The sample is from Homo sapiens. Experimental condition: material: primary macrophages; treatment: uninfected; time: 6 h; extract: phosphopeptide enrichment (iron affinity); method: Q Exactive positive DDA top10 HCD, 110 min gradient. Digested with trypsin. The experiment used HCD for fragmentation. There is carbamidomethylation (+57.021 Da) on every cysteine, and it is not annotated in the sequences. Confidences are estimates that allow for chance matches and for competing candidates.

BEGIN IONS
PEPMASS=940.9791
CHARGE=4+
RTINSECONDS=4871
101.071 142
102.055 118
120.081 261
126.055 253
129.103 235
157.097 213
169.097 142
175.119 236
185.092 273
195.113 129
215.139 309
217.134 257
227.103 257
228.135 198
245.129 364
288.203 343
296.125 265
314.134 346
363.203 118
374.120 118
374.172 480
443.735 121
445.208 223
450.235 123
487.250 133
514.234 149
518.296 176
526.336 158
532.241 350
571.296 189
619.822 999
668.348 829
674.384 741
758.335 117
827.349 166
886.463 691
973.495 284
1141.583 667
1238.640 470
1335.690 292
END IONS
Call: AKQVVSVVQDEEVGLPFEASPESPPPASPDGVTEIR [strong]
PTMs: none
Chemical formula: C165H262N42O58
Calculated monoisotopic mass: 3759.8843 Da
Mass error: +0.8 ppm
Stretches of unproven order: A1-V5, S6-S23, P26-A27, P29-D30, G31-V32, T33-E34
Peak identities: 101.07 -> Imm-Q, 102.06 -> Imm-E, 120.08 -> Imm-F, 129.10 -> internal VG-28, 157.10 -> internal VG, 169.10 -> internal PA, 175.12 -> y1, 185.09 -> internal SP, 195.11 -> internal PP, 217.13 -> internal PF-28, 227.10 -> internal PE, 228.14 -> internal QV, 245.13 -> internal PF, 288.20 -> y2, 296.13 -> internal SPE-18, 314.13 -> internal SPE, 363.20 -> internal PPPA, 374.12 -> internal DEE, 374.17 -> internal PFE, 443.74 -> y8^2, 445.21 -> internal PFEA, 450.24 -> internal PPPAS, 487.25 -> y9^2, 518.30 -> y4, 526.34 -> b5, 532.24 -> internal PFEAS, 571.30 -> y11^2, 619.82 -> y12^2, 668.35 -> y13^2, 674.38 -> y6, 886.46 -> y8, 973.50 -> y9, 1141.58 -> y11, 1238.64 -> y12, 1335.69 -> y13